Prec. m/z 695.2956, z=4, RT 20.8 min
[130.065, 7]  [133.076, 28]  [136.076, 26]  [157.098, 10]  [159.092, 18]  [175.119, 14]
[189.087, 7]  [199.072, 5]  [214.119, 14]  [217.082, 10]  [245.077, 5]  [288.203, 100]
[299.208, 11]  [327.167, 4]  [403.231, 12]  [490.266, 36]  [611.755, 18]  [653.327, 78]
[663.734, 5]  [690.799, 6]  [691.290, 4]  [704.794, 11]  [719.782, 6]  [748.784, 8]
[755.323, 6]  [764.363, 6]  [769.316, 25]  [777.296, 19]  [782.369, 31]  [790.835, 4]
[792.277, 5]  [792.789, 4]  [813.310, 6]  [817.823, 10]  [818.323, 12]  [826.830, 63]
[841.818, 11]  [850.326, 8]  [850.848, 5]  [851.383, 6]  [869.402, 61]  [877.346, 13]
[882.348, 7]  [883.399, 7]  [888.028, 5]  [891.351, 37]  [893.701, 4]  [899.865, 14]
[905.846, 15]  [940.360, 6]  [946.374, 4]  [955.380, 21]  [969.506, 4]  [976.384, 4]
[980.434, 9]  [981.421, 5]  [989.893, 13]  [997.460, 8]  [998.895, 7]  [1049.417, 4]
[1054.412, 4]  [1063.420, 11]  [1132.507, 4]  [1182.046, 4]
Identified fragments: 175.12 is y1 | 288.20 is y2 | 403.23 is y3 | 490.27 is y4 | 653.33 is y5 | 327.17 is y5²⁺ | 782.37 is y6 | 869.40 is y7 | 997.46 is y8 | 905.85 is y14²⁺ | 157.10 is b2 | 214.12 is b3 | 764.36 is y6-H2O | 851.38 is y7-H2O | 980.43 is y8-NH3 | 940.36 is y15-H2O²⁺ | 690.80 is prec-H2O⁴⁺ | 189.09 is internal-SE-CO | 199.07 is internal-SE-H2O | 217.08 is internal-SE | 245.08 is internal-ED | 136.08 is imm(Y) | 159.09 is imm(W)
Interpretation: VGGLGAQGPSGSSEWEDEQSEYSDIR with a potassium ion in place of a proton (+37.956 Da) (unlocalised)
Confidence in the match: 40%
Also possible: other (confidence 60%)

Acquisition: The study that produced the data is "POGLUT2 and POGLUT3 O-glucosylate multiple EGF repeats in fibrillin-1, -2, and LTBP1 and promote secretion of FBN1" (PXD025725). Sample origin: Homo sapiens. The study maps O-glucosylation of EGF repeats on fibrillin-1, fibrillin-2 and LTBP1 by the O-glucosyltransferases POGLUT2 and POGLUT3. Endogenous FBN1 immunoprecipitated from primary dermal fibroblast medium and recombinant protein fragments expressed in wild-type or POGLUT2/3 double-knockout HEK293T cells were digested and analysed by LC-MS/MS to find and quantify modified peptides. Experimental condition: strain: HEK293T; material: recombinant protein purified from conditioned medium; genotype: wild type; protein: FBN1 N-terminal fragment. Peptides were produced with trypsin as the protease. The spectra come from Q Exactive, and fragmentation was by HCD.